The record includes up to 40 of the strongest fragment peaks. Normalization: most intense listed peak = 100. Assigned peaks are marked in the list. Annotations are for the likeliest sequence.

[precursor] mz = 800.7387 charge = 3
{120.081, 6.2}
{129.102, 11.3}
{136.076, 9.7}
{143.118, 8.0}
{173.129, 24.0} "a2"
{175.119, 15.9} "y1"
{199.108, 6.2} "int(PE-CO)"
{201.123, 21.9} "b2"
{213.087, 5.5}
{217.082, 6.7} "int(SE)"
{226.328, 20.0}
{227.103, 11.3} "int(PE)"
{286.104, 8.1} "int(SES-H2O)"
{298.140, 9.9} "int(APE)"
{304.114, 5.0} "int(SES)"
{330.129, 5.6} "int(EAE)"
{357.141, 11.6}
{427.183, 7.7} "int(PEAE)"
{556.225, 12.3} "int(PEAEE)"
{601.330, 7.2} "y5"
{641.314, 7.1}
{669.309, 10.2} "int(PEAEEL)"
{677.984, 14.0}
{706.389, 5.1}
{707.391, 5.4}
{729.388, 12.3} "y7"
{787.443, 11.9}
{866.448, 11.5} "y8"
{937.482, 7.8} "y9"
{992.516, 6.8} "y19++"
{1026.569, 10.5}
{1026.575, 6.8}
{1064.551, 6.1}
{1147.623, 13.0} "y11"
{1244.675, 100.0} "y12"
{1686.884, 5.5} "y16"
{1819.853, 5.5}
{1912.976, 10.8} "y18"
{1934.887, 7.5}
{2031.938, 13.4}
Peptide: ISESAPEAEELPPIAHGAPITDR
How sure: very high, 99%
PTMs: none | Molecular formula: C104H166N28O37 | Monoisotopic mass: 2399.1969 Da | Error: -1.1 ppm | Bond coverage: 11 of 22 | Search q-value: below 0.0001 | Observed mass: 2399.194 Da

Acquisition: The sample was sourced from Rattus norvegicus. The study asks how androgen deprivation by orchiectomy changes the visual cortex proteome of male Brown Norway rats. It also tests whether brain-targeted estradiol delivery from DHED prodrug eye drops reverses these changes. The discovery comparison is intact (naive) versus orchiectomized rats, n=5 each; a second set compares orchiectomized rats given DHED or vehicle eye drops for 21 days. The sample: strain: Brown Norway; material: visual cortex. Protein cleavage by trypsin. What were the spectra measured on? Orbitrap Exploris 480.